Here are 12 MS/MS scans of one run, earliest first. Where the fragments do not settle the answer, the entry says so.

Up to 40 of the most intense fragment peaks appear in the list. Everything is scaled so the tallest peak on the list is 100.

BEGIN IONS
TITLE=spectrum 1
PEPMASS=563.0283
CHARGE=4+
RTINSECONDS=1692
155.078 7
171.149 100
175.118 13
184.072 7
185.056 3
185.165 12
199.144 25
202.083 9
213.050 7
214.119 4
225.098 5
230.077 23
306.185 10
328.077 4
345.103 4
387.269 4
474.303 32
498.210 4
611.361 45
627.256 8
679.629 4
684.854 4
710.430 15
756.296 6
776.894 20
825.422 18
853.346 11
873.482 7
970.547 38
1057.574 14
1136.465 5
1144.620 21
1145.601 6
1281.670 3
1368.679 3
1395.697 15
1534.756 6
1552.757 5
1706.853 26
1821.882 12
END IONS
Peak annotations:
y1 +R	175.118
y3 +LV	387.269
y4 +S	474.303
y5 +H	611.361
y5++	306.185
y6 +V	710.430
y7 +Y	873.482
y8 +P	970.547
y9 +S	1057.574
y10 +S	1144.620
y11 +H	1281.670
y12++ +S	684.854
y14++ +PS	776.894
y15++ +P	825.422
y16 +G	1706.853
y17 +D	1821.882
b2 +VV	199.144
y14-H2O	1534.756
a2	171.149
internal ND-CO	202.083
internal VN	214.119
internal SH	225.098
internal ND	230.077
internal NDD	345.103
Top hit: VVNDDGPPSSHSSPYVHSLVR, confident
Modifications: none
Monoisotopic mass: 2248.0873 Da
Organism: Sordaria macrospora
Cleavage: one end was not made by the enzyme

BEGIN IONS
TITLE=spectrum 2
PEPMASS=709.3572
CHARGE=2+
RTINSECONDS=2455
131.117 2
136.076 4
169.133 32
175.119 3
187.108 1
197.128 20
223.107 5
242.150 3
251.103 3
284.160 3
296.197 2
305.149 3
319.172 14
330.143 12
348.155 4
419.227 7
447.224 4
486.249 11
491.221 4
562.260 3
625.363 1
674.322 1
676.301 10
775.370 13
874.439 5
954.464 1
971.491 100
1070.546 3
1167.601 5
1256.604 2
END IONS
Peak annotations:
y1 +R	175.119
y3 +GS	319.172
y5 +GN[Deamidated]	491.221
y6 +A	562.260
y7 +N	676.301
y8 +V	775.370
y9 +V	874.439
y10 +P	971.491
y10++	486.249
b2 +YS	251.103
b3 +P	348.155
b4 +V	447.224
y10-NH3	954.464
b3-H2O	330.143
a2	223.107
a4	419.227
internal PV-CO	169.133
internal PV	197.128
internal SPV	284.160
internal VPV	296.197
immonium Y	136.076
Top hit: YSPVPVVNAGN[Deamidated]GSR, confident
Modifications: deamidation on N11
Monoisotopic mass: 1416.6997 Da
Organism: Sordaria macrospora

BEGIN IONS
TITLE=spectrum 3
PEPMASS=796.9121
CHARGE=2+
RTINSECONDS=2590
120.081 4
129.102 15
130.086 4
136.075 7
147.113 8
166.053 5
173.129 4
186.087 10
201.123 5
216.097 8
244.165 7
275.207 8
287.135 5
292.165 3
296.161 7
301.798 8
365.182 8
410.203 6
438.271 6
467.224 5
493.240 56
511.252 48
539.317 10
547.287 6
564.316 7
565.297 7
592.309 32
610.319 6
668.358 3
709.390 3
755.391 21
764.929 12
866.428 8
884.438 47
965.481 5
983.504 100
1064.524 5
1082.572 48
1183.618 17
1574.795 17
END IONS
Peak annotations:
y1 +K	147.113
y2 +K	275.207
y3 +Y	438.271
y4 +T	539.317
y5 +E	668.358
y6 +S	755.391
y7 +E	884.438
y8 +V	983.504
y9 +V	1082.572
y10 +T	1183.618
y10++	592.309
b3 +[Glu->pyro-Glu]-ELA	296.161
b4 +N	410.203
b5 +T	511.252
b6 +V	610.319
b7 +V	709.390
y1-H2O	129.102
y1-NH3	130.086
y7-H2O	866.428
b5-H2O	493.240
internal TV-CO	173.129
internal AN	186.087
internal TV	201.123
internal NT	216.097
internal ANT	287.135
internal YK	292.165
immonium Y	136.075
Top hit: [Glu->pyro-Glu]-ELANTVVESETYKK, likely

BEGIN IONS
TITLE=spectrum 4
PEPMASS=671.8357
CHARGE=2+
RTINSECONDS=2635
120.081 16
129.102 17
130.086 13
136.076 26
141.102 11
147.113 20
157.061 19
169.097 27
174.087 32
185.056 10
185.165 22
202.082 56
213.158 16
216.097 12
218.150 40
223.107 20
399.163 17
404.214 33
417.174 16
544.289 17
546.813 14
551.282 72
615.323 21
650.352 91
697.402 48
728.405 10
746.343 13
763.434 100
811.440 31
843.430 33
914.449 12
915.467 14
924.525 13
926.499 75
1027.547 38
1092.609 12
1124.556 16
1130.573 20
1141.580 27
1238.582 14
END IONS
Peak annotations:
y1 +K	147.113
y2 +A	218.150
y4 +GE	404.214
y5 +F	551.282
y6 +V	650.352
y7 +I	763.434
y8 +Y	926.499
y9 +T	1027.547
y10 +N	1141.580
b2 +NS	202.082
b4 +NT	417.174
y1-H2O	129.102
y1-NH3	130.086
y10-NH3	1124.556
b2-NH3	185.056
b4-H2O	399.163
a2	174.087
internal IV-CO	185.165
internal IV	213.158
internal NT	216.097
immonium F	120.081
immonium Y	136.076
Top hit: NSNTYIVFGEAK, confident
Modifications: none
Monoisotopic mass: 1341.6565 Da
Organism: Sordaria macrospora
Cleavage: one end was not made by the enzyme

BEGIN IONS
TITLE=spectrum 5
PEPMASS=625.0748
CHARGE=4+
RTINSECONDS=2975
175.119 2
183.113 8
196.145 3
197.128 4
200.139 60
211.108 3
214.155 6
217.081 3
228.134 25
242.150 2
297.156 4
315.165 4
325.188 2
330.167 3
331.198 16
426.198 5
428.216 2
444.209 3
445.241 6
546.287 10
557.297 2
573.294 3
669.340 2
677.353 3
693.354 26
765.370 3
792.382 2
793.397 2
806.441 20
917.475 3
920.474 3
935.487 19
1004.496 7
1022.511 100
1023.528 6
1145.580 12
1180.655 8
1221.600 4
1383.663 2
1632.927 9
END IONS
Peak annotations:
y1 +R	175.119
y6	677.353
y7 +D	792.382
y8 +K	920.474
y11 +DSV	1221.600
Top hit: DALKPVFNNLYDSVKDGSETKR selected as M+1, possible

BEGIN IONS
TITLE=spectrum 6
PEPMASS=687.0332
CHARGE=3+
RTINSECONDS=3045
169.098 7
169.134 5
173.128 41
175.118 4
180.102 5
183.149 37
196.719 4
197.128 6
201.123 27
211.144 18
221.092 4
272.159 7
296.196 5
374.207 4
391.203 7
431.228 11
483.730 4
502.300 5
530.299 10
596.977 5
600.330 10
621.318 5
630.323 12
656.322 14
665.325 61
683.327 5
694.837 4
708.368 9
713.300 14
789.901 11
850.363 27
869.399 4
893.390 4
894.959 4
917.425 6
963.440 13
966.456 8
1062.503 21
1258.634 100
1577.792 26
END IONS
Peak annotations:
y6	713.300
y7 +H	850.363
y8 +L	963.440
y9 +V	1062.503
y11 +PV	1258.634
y14 +YGV	1577.792
b2 +SI	201.123
b3 +A	272.159
y11-NH3++	621.318
a2	173.128
internal AP	169.098
internal VP-CO	169.134
internal PI-CO	183.149
internal VP	197.128
internal PI	211.144
internal YG	221.092
internal VPV	296.196
internal PIY	374.207
internal PIYG	431.228
internal PIYGV	530.299
Top hit: SIAPIYGVPVVLHTD[Dehydrated]HC[Carbamidomethyl]AK, unlikely; or SIAPIYGVPVVLHT[Dehydrated]DHC[Carbamidomethyl]AK, unlikely

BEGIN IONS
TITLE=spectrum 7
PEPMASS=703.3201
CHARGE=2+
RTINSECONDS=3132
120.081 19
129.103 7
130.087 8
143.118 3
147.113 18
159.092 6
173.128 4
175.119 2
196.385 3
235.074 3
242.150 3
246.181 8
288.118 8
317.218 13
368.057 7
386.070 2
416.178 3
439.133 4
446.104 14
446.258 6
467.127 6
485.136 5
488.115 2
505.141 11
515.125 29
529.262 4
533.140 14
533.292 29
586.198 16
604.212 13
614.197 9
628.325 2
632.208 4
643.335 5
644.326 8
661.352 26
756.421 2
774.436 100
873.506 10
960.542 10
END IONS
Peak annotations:
y1 +K	147.113
y2 +V	246.181
y3 +A	317.218
y4 +E	446.258
y5 +S	533.292
y6 +Q	661.352
y7 +L	774.436
y8 +V	873.506
y9 +S	960.542
b3 +FC[Trioxidation]M[Oxidation]	446.104
b4 +S	533.140
b5 +V	632.208
y1-H2O	129.103
y1-NH3	130.087
y6-H2O	643.335
y6-NH3	644.326
y7-H2O	756.421
b4-H2O	515.125
b5-H2O	614.197
a4	505.141
a5	604.212
internal M[Oxidation]S	235.074
internal LQ	242.150
internal SEA	288.118
internal C[Trioxidation]M[Oxidation]S-H2O	368.057
internal C[Trioxidation]M[Oxidation]S	386.070
internal QSEA	416.178
internal C[Trioxidation]M[Oxidation]SV	485.136
immonium F	120.081
Top hit: FC[Trioxidation]M[Oxidation]SVLQSEAVK, probable
Modifications: trioxidation on C2 and oxidation on M3
Monoisotopic mass: 1404.6265 Da
Organism: Sordaria macrospora

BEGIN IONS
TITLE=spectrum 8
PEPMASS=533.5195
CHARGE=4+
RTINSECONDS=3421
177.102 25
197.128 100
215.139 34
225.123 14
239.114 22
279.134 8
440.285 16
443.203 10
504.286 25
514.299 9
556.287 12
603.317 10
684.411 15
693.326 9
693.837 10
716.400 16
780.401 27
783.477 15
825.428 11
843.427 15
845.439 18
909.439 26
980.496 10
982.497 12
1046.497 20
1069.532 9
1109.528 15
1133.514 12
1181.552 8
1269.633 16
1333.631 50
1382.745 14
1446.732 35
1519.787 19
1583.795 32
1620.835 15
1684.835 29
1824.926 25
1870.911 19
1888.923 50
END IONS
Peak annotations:
y4	504.286
y6 +LM[Dioxidation]	780.401
y7 +E	909.439
y8 +H	1046.497
y9 +S	1133.514
y11 +SL	1333.631
y12 +I	1446.732
y13 +H	1583.795
y14 +T	1684.835
y16 +GF	1888.923
y4-CH4SO	440.285
y5-CH4SO	603.317
y6-CH4SO	716.400
y7-CH4SO	845.439
y8-CH4SO	982.497
y9-CH4SO	1069.532
y13-CH4SO	1519.787
y14-CH4SO	1620.835
y16-CH4SO	1824.926
y16-H2O	1870.911
b2-H2O	225.123
a2	215.139
internal TH	239.114
internal GFTH	443.203
Top hit: EIGFTHISLSHELM[Dioxidation]PM[Oxidation]IK, probable
Modifications: dioxidation on M14 and oxidation on M16
Monoisotopic mass: 2130.0489 Da
Organism: Sordaria macrospora

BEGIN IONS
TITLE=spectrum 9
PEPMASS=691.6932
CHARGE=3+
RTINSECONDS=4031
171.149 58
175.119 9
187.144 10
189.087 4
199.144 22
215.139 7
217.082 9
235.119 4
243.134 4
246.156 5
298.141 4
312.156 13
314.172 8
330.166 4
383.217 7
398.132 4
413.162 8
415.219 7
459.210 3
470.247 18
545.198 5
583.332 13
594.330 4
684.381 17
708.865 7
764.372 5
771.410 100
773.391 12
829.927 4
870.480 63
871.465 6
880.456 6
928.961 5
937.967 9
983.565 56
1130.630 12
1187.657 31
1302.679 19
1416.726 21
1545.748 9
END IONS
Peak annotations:
y1 +R	175.119
y2 +A	246.156
y3 +H	383.217
y4 +S	470.247
y5 +L	583.332
y6 +T	684.381
y7 +S	771.410
y8 +V	870.480
y9 +L	983.565
y10 +F	1130.630
y11 +G	1187.657
y11++	594.330
y13 +NN[Deamidated]	1416.726
y13++	708.865
y14++ +E	773.391
y15++ +L	829.927
y16++ +T	880.456
y17++ +D	937.967
b2 +VV	199.144
b3 +D	314.172
b4 +T	415.219
y17-H2O++	928.961
a2	171.149
internal TL-CO	187.144
internal ST	189.087
internal TL	215.139
internal DT	217.082
internal LE	243.134
internal DTL-H2O	312.156
internal DTL	330.166
internal DTLE	459.210
Top hit: VVDTLENN[Deamidated]GFLVSTLSHAR, confident
Modifications: deamidation on N8
Monoisotopic mass: 2072.0538 Da
Organism: Sordaria macrospora

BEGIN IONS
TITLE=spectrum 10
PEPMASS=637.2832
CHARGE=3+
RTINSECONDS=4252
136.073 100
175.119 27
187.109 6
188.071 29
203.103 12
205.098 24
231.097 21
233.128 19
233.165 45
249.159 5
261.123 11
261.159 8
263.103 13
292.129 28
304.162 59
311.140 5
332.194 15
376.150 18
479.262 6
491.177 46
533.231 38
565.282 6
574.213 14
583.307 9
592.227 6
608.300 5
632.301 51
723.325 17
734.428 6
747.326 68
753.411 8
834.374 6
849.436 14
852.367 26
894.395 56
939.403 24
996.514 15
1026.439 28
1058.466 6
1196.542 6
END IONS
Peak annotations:
y1 +R	175.119
y2 +E	304.162
y4 +ND	533.231
y5 +V	632.301
y6 +D	747.326
y7 +F	894.395
b2 +FL	261.159
b7-H2O	834.374
a2	233.165
internal PY-CO	233.128
internal PY	261.123
internal FD	263.103
internal YF	311.140
internal PYD	376.150
internal PYDD	491.177
internal PYDDT	592.227
immonium Y	136.073
Top hit: FLPYDDTYFDVNDER selected as M+1, confident
Modifications: none
Monoisotopic mass: 1907.8214 Da
Organism: Sordaria macrospora

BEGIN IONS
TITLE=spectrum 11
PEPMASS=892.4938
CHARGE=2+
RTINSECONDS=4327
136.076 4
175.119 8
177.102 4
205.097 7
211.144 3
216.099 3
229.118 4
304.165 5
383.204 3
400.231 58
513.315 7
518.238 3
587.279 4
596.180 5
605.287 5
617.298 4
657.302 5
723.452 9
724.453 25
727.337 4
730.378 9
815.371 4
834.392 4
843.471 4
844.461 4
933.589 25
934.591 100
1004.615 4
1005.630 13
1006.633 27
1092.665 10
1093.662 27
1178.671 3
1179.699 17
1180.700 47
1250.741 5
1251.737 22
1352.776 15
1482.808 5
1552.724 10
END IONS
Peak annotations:
y1 +R	175.119
y3 +PQ	400.231
y4 +I	513.315
y6 +PL	723.452
y8 +PL	933.589
y9 +A	1004.615
b2 +GF	205.097
b3 +V	304.165
b6 +ETA	605.287
y3-NH3	383.204
b6-H2O	587.279
a2	177.102
y6 iso1	724.453
y8 iso1	934.591
Top hit: GFVETASSAPLPLIPQR selected as M+1, confident
Modifications: none
Monoisotopic mass: 1781.9676 Da
Organism: Sordaria macrospora

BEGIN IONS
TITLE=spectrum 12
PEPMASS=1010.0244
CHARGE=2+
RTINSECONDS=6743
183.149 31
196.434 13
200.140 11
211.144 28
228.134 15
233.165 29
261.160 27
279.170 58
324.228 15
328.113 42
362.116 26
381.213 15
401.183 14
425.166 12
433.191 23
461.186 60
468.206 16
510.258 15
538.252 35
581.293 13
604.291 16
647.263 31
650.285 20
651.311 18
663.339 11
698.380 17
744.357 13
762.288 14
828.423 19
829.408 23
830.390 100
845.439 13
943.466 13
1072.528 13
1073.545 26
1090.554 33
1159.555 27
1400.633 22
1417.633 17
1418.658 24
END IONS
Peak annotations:
y2 +FL	279.170
b2 +QV	228.134
b7	698.380
b8 +F	845.439
b11 +SGT	1090.554
b14 +PDD	1417.633
y2-H2O	261.160
b4-NH3	381.213
b8-NH3	828.423
b11-H2O	1072.528
b11-NH3	1073.545
b14-NH3	1400.633
a2	200.140
internal PII	324.228
internal PDD	328.113
internal PDDP	425.166
internal PDDPI	538.252
Top hit: QVLGATQFSGTPDDPIIFL, probable
Modifications: none
Monoisotopic mass: 2018.0361 Da
Organism: Sordaria macrospora
Cleavage: one end was not made by the enzyme

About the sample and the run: The sample material stems from Sordaria macrospora. Sample conditions: strain: R19027 (wild type); genotype: wild type; genome: PRJNA391581; material: mycelium; time: 7 days; medium: BMM liquid medium; method: trypsin digestion, pH 8. Digestion enzyme: trypsin.